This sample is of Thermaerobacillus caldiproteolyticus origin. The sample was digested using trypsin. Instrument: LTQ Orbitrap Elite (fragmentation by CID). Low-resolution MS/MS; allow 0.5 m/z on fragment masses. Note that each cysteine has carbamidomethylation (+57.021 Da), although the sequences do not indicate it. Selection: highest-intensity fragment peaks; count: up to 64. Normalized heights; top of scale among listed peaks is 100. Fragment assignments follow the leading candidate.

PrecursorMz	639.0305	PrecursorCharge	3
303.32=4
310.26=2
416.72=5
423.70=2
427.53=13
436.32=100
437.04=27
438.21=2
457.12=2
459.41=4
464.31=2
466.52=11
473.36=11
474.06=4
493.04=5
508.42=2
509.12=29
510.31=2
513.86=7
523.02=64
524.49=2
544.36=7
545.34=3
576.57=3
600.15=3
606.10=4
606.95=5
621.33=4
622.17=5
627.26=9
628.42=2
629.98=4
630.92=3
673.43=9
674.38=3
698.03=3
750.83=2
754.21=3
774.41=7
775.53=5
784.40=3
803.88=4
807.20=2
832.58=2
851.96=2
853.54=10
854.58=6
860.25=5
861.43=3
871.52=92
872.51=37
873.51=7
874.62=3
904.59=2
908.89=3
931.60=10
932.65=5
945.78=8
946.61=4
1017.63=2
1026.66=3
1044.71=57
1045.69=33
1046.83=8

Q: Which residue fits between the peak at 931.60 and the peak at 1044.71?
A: Gap: 113.11 | Match: leucine or isoleucine (L/I) | Residue mass: 113.08

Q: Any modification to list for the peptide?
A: No, nothing to report.

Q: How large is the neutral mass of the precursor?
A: With 1.00728 as the proton mass, (m/z − 1.00728) × 3 = 1914.070 Da.

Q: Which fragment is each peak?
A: y2 +QR 303.32; y4 +QI 544.36; y5 +E 673.43; y6 +T 774.41; y7 +P 871.52; y7^2 436.32; b3 +VPL 310.26; b10 931.60; b10^2 466.52; b11 +I 1044.71; b11^2 523.02; b16^2 807.20; y7-H2O 853.54; b11-H2O 1026.66; y4 isotope 545.34; y5 isotope 674.38; y6 isotope 775.53; y7 isotope 872.51; b10 isotope 932.65; b11 isotope 1045.69

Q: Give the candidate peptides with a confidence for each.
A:
* VPLVLHGGTGIPTEQIQR, 99%

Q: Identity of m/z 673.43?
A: You are looking at y5 at m/z 673.43, which corresponds to the last 5 residues (EQIQR), charge 1+.

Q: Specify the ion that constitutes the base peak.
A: The annotation at m/z 436.32 is y7^2, which stands for the last 7 residues (PTEQIQR), charge 2+.

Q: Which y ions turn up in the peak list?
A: y2, y4, y5, y6 and y7.